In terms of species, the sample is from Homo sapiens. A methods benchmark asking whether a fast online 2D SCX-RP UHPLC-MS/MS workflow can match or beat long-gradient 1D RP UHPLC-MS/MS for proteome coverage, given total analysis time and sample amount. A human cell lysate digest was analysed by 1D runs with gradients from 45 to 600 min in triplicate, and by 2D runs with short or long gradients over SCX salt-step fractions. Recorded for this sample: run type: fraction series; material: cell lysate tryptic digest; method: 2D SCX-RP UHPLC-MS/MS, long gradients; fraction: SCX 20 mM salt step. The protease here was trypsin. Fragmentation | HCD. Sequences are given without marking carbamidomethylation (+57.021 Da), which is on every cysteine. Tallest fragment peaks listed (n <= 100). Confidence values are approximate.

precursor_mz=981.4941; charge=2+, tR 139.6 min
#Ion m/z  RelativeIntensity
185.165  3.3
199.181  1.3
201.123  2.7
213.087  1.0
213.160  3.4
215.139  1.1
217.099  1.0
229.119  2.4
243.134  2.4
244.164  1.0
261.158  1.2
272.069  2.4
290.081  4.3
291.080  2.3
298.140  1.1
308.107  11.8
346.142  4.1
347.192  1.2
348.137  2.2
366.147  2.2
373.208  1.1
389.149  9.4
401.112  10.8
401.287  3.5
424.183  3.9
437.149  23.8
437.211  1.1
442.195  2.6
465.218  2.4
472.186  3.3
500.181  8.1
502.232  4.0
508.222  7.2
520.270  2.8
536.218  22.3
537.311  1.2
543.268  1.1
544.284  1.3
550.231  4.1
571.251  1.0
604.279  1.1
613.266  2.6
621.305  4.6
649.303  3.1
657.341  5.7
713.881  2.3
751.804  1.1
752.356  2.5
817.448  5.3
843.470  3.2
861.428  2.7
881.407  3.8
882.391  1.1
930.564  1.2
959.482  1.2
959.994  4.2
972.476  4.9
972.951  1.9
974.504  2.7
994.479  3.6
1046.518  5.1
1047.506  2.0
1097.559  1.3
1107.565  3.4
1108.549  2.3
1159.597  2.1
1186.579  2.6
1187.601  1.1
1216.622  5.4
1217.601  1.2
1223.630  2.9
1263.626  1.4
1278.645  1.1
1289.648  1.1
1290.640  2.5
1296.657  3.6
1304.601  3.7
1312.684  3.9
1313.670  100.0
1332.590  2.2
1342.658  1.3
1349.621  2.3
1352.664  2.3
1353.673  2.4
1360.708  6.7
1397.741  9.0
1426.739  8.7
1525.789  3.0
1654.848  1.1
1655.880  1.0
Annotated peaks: {"401.287": "y3 +LLR", "817.448": "y7", "1046.518": "y9 +ND", "1159.597": "y10 +L", "1216.622": "y11 +G", "1313.670": "y12 +P", "657.341": "y12^2", "1426.739": "y13 +I", "713.881": "y13^2", "1654.848": "y15 +EV", "308.107": "b2 +FC", "437.149": "b3 +E", "536.218": "b4 +V", "649.303": "b5 +I", "1296.657": "y12-17", "508.222": "a4", "621.305": "a5", "972.476": "prec-18^2", "185.165": "internal-VI-28", "201.123": "internal-EV-28", "213.160": "internal-VI", "229.119": "internal-EV", "272.069": "internal-CE-18", "290.081": "internal-CE", "389.149": "internal-CEV", "502.232": "internal-CEVI"}
Interpretation: FCEVIPGLNDTAEN[Deamidated]LLR
P(correct): 95%
Not ruled out: -
Elemental formula: C85H136N22O29S | Theoretical neutral mass: 1960.9564 Da | Error: +8.8 ppm | Matched intensity: 61% | Cleavages seen: 9 of 16 | Source protein: Inositol-3-phosphate synthase 1 (ISYNA1, Q9NPH2) | Protein positions: 234-250 | Organism: Homo sapiens